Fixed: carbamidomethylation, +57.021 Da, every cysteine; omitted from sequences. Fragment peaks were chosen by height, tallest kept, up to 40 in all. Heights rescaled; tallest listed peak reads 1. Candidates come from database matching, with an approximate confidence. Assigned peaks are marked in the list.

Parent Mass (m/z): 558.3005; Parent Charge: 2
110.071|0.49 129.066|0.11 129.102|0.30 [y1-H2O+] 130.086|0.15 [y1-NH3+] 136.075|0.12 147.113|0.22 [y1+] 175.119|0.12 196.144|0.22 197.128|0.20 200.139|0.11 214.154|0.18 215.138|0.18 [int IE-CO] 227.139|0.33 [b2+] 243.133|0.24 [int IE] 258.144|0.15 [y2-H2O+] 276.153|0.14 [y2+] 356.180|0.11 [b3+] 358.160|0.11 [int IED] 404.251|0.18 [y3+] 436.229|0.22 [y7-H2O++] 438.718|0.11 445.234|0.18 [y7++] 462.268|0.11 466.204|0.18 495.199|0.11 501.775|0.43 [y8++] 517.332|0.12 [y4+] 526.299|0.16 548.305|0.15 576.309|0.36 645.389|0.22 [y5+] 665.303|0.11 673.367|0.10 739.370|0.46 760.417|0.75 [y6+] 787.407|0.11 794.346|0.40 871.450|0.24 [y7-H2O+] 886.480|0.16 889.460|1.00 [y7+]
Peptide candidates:
  (ac)-AIEDQLKEK (0.99)
Modifications: acetylation on the N-terminus
Monoisotopic mass: 1114.5870 Da
Error: -0.5 ppm
Intensity explained: 56%
Backbone bonds with an ion: 8 of 8
Protein match: Deubiquitinase OTUD6B (OTUD6B, Q8N6M0)
Protein positions: 162-170
Taxon: Homo sapiens
Order not fixed by the main ion series: none

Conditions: Source organism: Homo sapiens. The enzyme used for digestion was trypsin. Fragmentation mode: HCD.